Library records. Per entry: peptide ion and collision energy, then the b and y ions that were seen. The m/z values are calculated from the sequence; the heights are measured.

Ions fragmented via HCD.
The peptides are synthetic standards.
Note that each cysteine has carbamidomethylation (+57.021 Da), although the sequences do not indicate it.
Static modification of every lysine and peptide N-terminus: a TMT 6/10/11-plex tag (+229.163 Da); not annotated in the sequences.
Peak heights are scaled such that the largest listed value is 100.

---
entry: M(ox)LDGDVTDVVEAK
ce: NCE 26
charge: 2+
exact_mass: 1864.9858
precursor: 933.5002
mass_to_charge: [605.3166, 1261.6837, 447.3128, 774.4922, 1089.6353, 777.3651, 376.2757, 576.3555, 1092.5081, 377.2056, 675.4238, 990.5669, 889.5192, 1489.7947, 490.2897, 876.4334, 1376.7107, 1419.6875, 1490.7246, 1191.5764, 1290.6449, 977.4811, 662.3381, 745.4010]
i: [100, 96, 83, 78, 63, 60, 55, 50, 44, 39, 33, 30, 22, 21, 20, 20, 19, 19, 16, 15, 15, 6, 5, 1]
assignment: ["b3", "y10", "y2", "y5", "y8", "b5", "y1", "y3", "b8", "b1", "y4", "y7", "y6", "y12", "b2", "b6", "y11", "b11", "b12", "b9", "b10", "b7", "b4", "y12^2"]

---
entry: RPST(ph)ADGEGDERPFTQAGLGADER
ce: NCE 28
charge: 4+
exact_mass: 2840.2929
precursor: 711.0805
mass_to_charge: [304.1616, 773.8840, 648.2770, 469.2207, 846.7202, 952.9403, 1045.9723, 175.1190, 808.3779, 562.2527, 376.1887, 717.3526, 727.9969, 859.9083, 1010.4537, 527.5683, 547.2471, 708.9898, 784.6988, 685.3108, 765.6917, 788.3897, 285.6817, 386.2713, 497.7314, 411.7072, 660.3311, 712.7983, 916.4483, 924.4296, 1261.6172]
i: [100, 69, 42, 36, 28, 21, 13, 12, 11, 9, 8, 8, 8, 7, 7, 6, 6, 5, 5, 4, 4, 4, 3, 3, 3, 2, 2, 2, 2, 2, 2]
assignment: ["y2", "y14^2", "b10^2", "b6^2", "b22^3", "y18^2", "y20^2", "y1", "b21^3", "b8^2", "b4^2", "y7", "b18^3", "y16^2", "y19^2", "b12^3", "y5", "b17^3", "b20^3", "b16^3", "b19^3", "y8", "b3^2", "b1", "b7^2", "b5^2", "y6", "b11^2", "y9", "y17^2", "y12"]

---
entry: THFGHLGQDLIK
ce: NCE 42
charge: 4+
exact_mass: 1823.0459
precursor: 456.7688
mass_to_charge: [376.2757, 405.2164, 489.3598, 672.3667, 468.2768, 490.2692, 611.8120, 615.3452, 461.7585, 331.2179, 809.4256, 554.2985, 308.1762, 336.6870, 234.6420, 270.4800, 327.1819, 602.4438]
i: [100, 48, 45, 26, 21, 14, 14, 14, 9, 8, 7, 5, 4, 4, 2, 2, 2, 2]
assignment: ["y1", "b5^2", "y2", "b4", "b2", "b7^2", "b9^2", "b3", "b6^2", "b1", "b5", "b8^2", "b3^2", "b4^2", "b2^2", "b5^3", "b7^3", "y3"]